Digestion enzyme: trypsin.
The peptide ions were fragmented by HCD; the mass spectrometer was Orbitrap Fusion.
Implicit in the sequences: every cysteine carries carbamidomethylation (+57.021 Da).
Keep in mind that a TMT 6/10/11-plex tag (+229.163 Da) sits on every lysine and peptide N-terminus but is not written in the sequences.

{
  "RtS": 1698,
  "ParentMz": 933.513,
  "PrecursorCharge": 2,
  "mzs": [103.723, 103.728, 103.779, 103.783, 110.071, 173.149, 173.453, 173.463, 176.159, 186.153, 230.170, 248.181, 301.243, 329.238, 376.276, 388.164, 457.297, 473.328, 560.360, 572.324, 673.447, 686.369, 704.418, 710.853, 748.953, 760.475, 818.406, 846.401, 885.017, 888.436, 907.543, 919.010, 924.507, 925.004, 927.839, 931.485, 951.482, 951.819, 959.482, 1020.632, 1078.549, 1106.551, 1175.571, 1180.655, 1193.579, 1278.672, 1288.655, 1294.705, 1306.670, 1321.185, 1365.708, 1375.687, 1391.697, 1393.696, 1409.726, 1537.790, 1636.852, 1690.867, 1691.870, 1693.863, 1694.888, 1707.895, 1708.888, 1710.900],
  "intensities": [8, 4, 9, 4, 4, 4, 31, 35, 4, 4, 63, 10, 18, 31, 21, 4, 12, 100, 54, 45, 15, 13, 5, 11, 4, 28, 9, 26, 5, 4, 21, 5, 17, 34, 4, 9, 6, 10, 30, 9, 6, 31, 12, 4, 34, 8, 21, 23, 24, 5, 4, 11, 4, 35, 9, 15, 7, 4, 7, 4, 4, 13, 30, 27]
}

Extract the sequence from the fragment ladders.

The precursor ion at m/z 933.513 carries charge 2+, so its neutral mass is 1865.011 Da.

With water plus a proton (19.018) as the starting point, the y ladder from the C-terminus reads:
y1 376.276: +357.258 = K(+229.16)
y2 473.328: +97.052 = P
y3 560.360: +87.032 = S
y4 673.447: +113.087 = L/I
y5 760.475: +87.028 = S
y6 907.543: +147.068 = F
y7 1020.632: +113.089 = L/I
y8 1180.655: +160.023 = C(+57.02)
y9 1294.705: +114.050 = N
y10 1409.726: +115.021 = D
y11 1537.790: +128.064 = Q
Interval from the last y ion to the full peptide (MH+): 328.23 = V with the terminal +229.16

b series from the N-terminal end, starting value H+ (1.007):
b1 329.238: +328.231 = V with the terminal +229.16
b2 457.297: +128.059 = Q
b3 572.324: +115.027 = D
b4 686.369: +114.045 = N
b5 846.401: +160.032 = C(+57.02)
b6 959.482: +113.081 = L/I
b7 1106.551: +147.069 = F
b8 1193.579: +87.028 = S
b9 1306.670: +113.091 = L/I
b10 1393.696: +87.026 = S
Mass difference, last b ion to MH+ minus H2O: 454.31 = a gap, perhaps K(+229.16) + P

For the matched peptide, VQDNCLFSISPK, the calculated mass is 1865.012 Da. The steps do not tell L from I, so the letters chosen there are not shown by the ladders.

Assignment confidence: very high
Fragment ions:
whole tag: 230.170
a(1): 301.243
b(1): 329.238
y(1): 376.276
internal NCL: 388.164
b(2): 457.297
y(2): 473.328
y(3): 560.360
b(3): 572.324
y(4): 673.447
b(4): 686.369
y(5): 760.475
a(5): 818.406
b(5): 846.401
y(6): 907.543
parent-H2O^2: 924.507
parent-NH3^2: 925.004
a(6): 931.485
b(6): 959.482
y(7): 1020.632
a(7): 1078.549
b(7): 1106.551
b(8)-H2O: 1175.571
y(8): 1180.655
b(8): 1193.579
a(9): 1278.672
b(9)-H2O: 1288.655
y(9): 1294.705
b(9): 1306.670
a(10): 1365.708
b(10)-H2O: 1375.687
b(10): 1393.696
y(10): 1409.726
y(11): 1537.790